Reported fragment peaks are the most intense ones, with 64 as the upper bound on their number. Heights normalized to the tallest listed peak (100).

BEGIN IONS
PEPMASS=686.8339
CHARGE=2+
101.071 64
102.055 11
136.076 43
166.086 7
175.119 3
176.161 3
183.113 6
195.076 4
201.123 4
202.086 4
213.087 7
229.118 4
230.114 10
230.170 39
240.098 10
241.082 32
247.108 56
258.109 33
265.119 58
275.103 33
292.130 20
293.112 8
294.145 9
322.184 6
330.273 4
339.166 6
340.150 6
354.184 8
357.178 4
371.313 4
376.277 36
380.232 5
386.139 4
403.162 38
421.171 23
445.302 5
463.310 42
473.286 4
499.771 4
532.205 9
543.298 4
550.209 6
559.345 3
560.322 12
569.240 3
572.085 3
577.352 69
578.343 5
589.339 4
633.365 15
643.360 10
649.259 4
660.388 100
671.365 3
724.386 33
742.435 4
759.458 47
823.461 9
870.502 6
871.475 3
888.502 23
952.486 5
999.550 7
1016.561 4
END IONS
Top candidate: EYQEVM(+15.99)NSK(+229.16) [firm]
Molecular formula: C55[13C]4H94N13[15N]O21S | Theoretical neutral mass: 1371.6543 Da | Matched intensity: 77% | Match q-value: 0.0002 | Order not shown by the fragments: E1-Y2
Ions assigned:
* 660.388 = y4-CH4SO
* 577.352 = y3
* 101.071 = imm. Q
* 265.119 = a2
* 759.458 = y5-CH4SO
* 136.076 = imm. Y
* 463.310 = y2
* 230.170 = tag ion
* 403.162 = b3-H2O
* 376.277 = y1
* 258.109 = int(QE)
* 724.386 = y4
* 275.103 = b2-H2O
* 421.171 = b3
* 888.502 = y6-CH4SO
* 292.130 = int(YQ)
* 560.322 = y3-NH3
* 102.055 = a1
* 230.114 = int(QE-CO)
* 240.098 = int(QE-H2O)
* 532.205 = b4-H2O
* 823.461 = y5
* 293.112 = b2
* 354.184 = y4-NH3++
* 550.209 = b4
* 339.166 = int(QEV-H2O)
* 445.302 = y2-H2O
* 952.486 = y6
* 1016.561 = y7-CH4SO
* 357.178 = int(QEV)
* 201.123 = int(EV-CO)
* 229.118 = int(EV)
* 559.345 = y3-H2O

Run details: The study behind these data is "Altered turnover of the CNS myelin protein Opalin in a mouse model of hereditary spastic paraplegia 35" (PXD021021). The sample was prepared from Mus musculus. Myelin purified from brain by sucrose gradient; acetone precipitation, DTT reduction, acrylamide alkylation, trypsin digestion, TMTsixplex labelling, OFFGEL fractionation (12 fractions), StageTip desalting; Easy-nLC C18 60 min gradient, Orbitrap Velos HCD top10. The peptides come from proteins digested with trypsin. Instrument = LTQ Orbitrap Velos. Multiply charged fragments may be listed at their singly charged m/z, since the data were charge-deconvoluted.